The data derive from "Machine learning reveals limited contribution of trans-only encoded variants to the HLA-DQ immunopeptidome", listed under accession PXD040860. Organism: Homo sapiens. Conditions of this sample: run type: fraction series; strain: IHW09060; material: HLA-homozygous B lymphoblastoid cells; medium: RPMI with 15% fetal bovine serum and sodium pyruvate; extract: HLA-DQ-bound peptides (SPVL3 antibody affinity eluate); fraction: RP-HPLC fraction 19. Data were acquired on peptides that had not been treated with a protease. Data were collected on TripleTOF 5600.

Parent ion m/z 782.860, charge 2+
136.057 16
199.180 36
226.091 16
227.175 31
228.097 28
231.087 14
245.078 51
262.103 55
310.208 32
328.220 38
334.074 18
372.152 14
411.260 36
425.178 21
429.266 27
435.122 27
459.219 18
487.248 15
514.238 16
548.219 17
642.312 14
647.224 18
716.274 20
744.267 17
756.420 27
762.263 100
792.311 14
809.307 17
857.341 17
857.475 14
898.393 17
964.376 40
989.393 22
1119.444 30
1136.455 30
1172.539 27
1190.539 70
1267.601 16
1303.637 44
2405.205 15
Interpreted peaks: 262.103 -> y2, 809.307 -> y7, 1136.455 -> y10, 227.175 -> b2, 328.220 -> b3, 429.266 -> b4, 756.420 -> b7, 857.475 -> b8, 1190.539 -> b11, 1303.637 -> b12, 245.078 -> y2-NH3, 1119.444 -> y10-NH3, 310.208 -> b3-H2O, 411.260 -> b4-H2O, 1172.539 -> b11-H2O, 199.180 -> a2, 334.074 -> int(CDD), 435.122 -> int(TCDD)
Peptide call: IITTPTETCDDINE (very strong)
Modified residues: none
Formula: C64H105N15O28S
Theoretical neutral mass: 1563.6974 Da
Intensity explained: 56%
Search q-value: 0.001
Protein match: Adhesion G protein-coupled receptor E5 (ADGRE5, P48960)
Position in protein: 54-67
Precursor neutral mass: 1563.705 Da
Order not fixed by the main ion series: P5-E7, C9-D11, N13-E14